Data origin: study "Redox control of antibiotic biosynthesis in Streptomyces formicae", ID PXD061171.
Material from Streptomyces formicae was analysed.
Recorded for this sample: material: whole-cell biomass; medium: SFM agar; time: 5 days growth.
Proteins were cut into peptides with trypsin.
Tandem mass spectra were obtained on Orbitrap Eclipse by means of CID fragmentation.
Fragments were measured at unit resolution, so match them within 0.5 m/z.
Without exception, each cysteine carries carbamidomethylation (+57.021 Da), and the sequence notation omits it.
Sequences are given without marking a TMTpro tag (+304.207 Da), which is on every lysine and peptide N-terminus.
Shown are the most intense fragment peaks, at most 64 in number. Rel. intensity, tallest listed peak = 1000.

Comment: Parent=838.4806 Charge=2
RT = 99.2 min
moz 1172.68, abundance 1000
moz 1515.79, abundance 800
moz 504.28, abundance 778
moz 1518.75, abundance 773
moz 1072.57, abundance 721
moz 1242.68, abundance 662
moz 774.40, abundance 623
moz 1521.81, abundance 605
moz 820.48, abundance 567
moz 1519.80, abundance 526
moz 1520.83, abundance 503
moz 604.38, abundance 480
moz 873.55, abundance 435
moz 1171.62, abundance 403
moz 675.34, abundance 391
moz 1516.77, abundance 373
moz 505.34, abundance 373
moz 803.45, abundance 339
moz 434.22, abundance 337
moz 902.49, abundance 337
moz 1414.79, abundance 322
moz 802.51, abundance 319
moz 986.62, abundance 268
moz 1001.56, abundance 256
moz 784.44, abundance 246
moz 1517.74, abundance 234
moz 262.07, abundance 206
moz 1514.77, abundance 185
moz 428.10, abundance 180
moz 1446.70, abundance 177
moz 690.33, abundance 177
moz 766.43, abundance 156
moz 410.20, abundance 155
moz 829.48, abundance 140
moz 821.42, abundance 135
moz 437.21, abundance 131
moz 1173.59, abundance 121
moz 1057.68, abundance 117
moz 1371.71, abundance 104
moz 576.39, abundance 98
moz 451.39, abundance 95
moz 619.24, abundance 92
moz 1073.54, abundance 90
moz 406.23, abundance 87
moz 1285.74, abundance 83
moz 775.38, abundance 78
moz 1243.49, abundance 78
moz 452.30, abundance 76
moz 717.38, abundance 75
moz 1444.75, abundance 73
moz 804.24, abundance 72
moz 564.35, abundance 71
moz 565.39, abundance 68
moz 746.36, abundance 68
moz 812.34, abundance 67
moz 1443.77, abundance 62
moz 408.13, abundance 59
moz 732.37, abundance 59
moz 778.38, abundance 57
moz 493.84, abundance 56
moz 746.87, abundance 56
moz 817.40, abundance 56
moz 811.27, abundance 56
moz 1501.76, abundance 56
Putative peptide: EAVAVVLADLESR
Confidence: confident, 99%
Modified residues: only the fixed ones | Molecular formula: C67[13C]7H127N17[15N]2O24 | Calculated monoisotopic mass: 1674.9477 Da | Share of listed intensity explained: 54% | Backbone bonds with an ion: 12 of 12 | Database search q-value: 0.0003 | Precursor neutral mass: 1674.947 Da | Order taken from the database: none
Fragment assignments: 262.07: y2; 406.23: a1; 434.22: b1; 504.28: y4; 576.39: a3; 604.38: b3; 619.24: y5; 675.34: b4; 690.33: y6; 746.36: a5; 774.40: b5; 775.38: b5+i; 803.45: y7; 829.48: parent-H2O^2; 873.55: b6; 902.49: y8; 986.62: b7; 1001.56: y9; 1057.68: b8; 1072.57: y10; 1073.54: y10+i; 1171.62: y11; 1172.68: b9; 1173.59: b9+i; 1242.68: y12; 1243.49: y12+i; 1285.74: b10; 1414.79: b11; 1501.76: b12